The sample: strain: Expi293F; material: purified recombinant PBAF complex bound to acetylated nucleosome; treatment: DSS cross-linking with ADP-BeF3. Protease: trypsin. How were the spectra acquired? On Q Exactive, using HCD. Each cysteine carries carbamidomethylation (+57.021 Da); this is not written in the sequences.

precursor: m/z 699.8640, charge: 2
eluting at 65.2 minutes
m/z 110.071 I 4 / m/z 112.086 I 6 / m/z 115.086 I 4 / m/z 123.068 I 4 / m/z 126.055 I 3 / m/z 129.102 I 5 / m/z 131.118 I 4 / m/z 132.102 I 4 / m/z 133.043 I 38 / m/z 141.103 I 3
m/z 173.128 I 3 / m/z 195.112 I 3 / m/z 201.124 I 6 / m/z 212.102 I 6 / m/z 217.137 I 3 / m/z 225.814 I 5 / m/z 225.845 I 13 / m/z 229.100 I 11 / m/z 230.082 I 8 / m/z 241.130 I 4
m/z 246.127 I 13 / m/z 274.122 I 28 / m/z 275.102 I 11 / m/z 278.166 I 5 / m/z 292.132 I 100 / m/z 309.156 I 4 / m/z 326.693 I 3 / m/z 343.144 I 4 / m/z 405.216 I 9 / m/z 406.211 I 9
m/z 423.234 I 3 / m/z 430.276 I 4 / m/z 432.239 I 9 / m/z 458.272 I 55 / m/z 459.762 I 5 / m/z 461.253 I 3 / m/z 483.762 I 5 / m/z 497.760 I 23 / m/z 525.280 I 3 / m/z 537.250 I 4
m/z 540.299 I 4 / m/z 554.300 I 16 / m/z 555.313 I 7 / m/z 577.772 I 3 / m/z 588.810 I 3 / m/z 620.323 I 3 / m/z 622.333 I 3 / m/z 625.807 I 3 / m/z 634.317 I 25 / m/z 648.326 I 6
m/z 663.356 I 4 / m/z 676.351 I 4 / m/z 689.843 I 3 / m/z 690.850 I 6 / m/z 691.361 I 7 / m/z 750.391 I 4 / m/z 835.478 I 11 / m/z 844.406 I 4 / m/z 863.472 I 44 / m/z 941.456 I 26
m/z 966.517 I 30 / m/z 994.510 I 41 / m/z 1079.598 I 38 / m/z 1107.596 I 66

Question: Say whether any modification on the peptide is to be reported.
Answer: None to report.

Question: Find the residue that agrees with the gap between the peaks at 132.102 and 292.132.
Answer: Delta = 160.030; match: cysteine (C) with carbamidomethylation (residue mass 160.031).

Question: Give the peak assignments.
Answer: [(112.086, "imm R-NH3"), (132.102, "y1+"), (133.043, "imm C(cam)"), (173.128, "a2+"), (195.112, "internal PP"), (201.124, "b2+"), (212.102, "internal PN"), (274.122, "y2-H2O+"), (292.132, "y2+"), (309.156, "internal PPN"), (326.693, "b6++"), (343.144, "internal PNM"), (405.216, "y3+"), (406.211, "internal PPPN"), (423.234, "b8-H2O++"), (430.276, "a4+"), (432.239, "b8++"), (458.272, "b4+"), (497.760, "b9++"), (537.250, "internal PPPNM"), (554.300, "b10++"), (625.807, "b11-NH3++"), (634.317, "b11++"), (835.478, "a8+"), (844.406, "y7+"), (863.472, "b8+"), (941.456, "y8+"), (966.517, "a9+"), (994.510, "b9+"), (1079.598, "a10+"), (1107.596, "b10+")]

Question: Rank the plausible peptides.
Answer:
1) LSTRPPPNMICL (prob. 99%)

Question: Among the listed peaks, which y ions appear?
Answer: y1, y2, y3, y7 and y8.